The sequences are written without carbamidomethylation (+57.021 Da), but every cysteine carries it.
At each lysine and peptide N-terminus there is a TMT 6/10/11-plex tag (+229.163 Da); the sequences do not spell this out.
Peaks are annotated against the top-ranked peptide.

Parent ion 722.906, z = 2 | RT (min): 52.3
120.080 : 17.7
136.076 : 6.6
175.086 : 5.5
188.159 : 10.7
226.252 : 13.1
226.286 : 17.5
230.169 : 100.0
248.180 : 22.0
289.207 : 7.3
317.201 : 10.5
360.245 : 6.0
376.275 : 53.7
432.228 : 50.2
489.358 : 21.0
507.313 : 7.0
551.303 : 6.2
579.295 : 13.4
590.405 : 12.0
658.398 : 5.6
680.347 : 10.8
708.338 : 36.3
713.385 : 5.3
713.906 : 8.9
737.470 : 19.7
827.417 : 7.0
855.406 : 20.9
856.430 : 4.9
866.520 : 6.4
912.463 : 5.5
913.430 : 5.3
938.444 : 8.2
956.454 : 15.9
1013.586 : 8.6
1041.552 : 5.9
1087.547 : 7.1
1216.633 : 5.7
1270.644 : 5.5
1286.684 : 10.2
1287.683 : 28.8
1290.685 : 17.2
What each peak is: 376.275 -> y1 | 489.358 -> y2 | 590.405 -> y3 | 737.470 -> y4 | 866.520 -> y5 | 1013.586 -> y6 | 317.201 -> b1 | 432.228 -> b2 | 579.295 -> b3 | 708.338 -> b4 | 855.406 -> b5 | 956.454 -> b6 | 938.444 -> b6-H2O | 289.207 -> a1 | 551.303 -> a3 | 680.347 -> a4 | 827.417 -> a5 | 713.906 -> precursor-H2O^2 | 120.080 -> F immonium | 230.169 -> tag ion
Sequences that fit:
- SDFEFTLK, 0.99
Modified residues: only the fixed ones; Monoisotopic mass: 1443.8015 Da; Explained intensity: 69%; Neutral mass: 1443.797 Da

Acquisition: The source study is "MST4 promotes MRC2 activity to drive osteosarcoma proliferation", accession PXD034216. The sample comes from Homo sapiens. Experimental condition: strain: SaOS-2; material: osteosarcoma cells; tmt mix: MST4 overexpression and empty vector control, three replicates each. Digestion of the proteins employed trypsin. Mass spectrometer Orbitrap Fusion, fragmentation HCD.